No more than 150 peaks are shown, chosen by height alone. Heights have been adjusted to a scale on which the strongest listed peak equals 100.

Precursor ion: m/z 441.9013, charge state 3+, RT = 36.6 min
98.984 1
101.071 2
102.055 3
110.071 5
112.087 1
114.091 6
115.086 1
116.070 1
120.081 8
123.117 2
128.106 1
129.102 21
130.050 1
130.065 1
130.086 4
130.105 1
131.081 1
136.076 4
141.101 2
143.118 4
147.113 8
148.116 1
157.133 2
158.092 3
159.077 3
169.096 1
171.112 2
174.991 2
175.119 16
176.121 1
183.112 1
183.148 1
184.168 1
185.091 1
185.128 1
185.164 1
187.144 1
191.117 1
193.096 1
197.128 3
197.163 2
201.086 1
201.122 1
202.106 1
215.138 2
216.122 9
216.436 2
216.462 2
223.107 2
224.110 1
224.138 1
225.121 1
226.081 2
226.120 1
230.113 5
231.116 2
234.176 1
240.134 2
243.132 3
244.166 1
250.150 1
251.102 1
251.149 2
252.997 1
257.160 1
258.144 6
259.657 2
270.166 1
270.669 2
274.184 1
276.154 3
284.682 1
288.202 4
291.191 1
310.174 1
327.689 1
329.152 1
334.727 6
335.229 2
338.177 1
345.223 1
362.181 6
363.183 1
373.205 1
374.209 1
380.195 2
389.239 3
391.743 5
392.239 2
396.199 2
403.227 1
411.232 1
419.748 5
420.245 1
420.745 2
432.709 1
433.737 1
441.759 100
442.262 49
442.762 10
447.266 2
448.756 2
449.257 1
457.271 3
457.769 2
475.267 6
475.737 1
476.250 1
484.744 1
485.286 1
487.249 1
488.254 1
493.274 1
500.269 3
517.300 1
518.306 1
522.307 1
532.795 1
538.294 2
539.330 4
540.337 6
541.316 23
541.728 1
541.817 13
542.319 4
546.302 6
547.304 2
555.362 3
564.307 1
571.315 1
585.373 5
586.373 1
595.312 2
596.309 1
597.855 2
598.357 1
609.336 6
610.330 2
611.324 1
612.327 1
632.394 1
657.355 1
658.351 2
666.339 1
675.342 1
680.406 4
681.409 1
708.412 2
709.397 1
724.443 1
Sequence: ELHLAENQIEK, probability 99%
Modifications: none
Elemental formula: C57H94N16O20
Theoretical neutral mass: 1322.6830 Da
Matched intensity: 18%
Cleavages seen: 8 of 10
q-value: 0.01
Precursor neutral mass: 1322.682 Da
Fragment matches: 147.113 y1 +K, 276.154 y2 +E, 389.239 y3 +I, 517.300 y4 +Q, 243.132 b2 +EL, 380.195 b3 +H, 493.274 b4 +L, 564.307 b5 +A, 129.102 y1-H2O, 130.086 y1-NH3, 258.144 y2-H2O, 500.269 y4-NH3, 250.150 y4-H2O 2+, 225.121 b2-H2O, 362.181 b3-H2O, 475.267 b4-H2O, 546.302 b5-H2O, 675.342 b6-H2O, 338.177 b6-H2O 2+, 102.055 a1, 215.138 a2, 101.071 imm(Q), 110.071 imm(H), 148.116 y1 M+1, 363.183 b3-H2O M+1, 547.304 b5-H2O M+1

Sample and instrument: The sample was obtained from Mus musculus. The sample: strain: C57BL/6; material: jejunum enterocytes. Enzyme used for proteolysis: trypsin. MS/MS fragmentation: HCD.